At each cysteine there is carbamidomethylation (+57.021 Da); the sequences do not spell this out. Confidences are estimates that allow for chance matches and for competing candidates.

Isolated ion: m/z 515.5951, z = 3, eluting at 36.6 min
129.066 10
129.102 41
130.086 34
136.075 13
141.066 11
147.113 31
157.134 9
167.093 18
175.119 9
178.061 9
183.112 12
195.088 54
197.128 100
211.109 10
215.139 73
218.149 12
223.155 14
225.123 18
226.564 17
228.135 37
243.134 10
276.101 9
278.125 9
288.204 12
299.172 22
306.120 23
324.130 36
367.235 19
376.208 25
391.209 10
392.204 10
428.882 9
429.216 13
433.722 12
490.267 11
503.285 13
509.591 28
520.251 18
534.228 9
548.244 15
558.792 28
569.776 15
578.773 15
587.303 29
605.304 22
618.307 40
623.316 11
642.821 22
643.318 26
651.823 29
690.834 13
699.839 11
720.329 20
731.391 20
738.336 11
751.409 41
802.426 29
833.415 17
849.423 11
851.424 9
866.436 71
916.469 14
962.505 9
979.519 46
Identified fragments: {"y1+ +K": 147.11, "y6+": 751.41, "y6++": 376.21, "y7+ +D": 866.44, "y7++": 433.72, "y8+ +I": 979.52, "y8++": 490.27, "y9++ +H": 558.79, "y10++ +G": 587.30, "y11++ +E": 651.82, "b2+ +EL": 243.13, "b12++": 699.84, "y1-H2O+": 129.10, "y1-NH3+": 130.09, "y11-H2O++": 642.82, "y11-NH3++": 643.32, "b2-H2O+": 225.12, "b5-H2O+": 548.24, "b12-H2O++": 690.83, "a2+": 215.14, "p-H2O+++": 509.59, "int(GH-CO)": 167.09, "int(GH)": 195.09, "int(EGH-H2O)": 306.12, "int(EGH)": 324.13, "imm(Y)": 136.08}
Assignment: ELEGHIDGYRIDK, probability 99%
PTMs: none
Source protein: M42 family peptidase (CBS1_07220, A0AAE5XCM4)
Residues: 28-40

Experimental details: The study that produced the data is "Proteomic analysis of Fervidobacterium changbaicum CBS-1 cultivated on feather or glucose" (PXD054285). The sample was obtained from Fervidobacterium changbaicum. Experimental condition: strain: CBS-1; genome: CP026721. Enzyme used for proteolysis: trypsin. Spectrometer: Orbitrap Exploris 480.